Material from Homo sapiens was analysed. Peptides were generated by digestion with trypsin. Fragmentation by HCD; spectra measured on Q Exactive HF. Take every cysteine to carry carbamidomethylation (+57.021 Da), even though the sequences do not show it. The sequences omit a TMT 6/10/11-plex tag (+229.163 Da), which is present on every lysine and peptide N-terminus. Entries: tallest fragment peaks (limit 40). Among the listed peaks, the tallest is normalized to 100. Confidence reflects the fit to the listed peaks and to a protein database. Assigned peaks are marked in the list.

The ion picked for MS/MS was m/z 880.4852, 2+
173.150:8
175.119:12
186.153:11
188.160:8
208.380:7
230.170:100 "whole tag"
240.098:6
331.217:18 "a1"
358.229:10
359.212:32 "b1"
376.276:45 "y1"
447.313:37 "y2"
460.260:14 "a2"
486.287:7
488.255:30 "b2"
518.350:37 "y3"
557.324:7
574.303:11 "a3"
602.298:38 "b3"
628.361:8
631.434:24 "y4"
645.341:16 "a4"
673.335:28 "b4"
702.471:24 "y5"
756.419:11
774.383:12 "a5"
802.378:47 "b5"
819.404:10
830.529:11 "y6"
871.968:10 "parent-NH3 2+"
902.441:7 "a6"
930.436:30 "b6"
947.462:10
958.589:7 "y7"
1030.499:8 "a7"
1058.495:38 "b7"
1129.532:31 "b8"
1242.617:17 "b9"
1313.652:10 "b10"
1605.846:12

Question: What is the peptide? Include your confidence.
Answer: EENAEQQALAAK (confidence 0.99)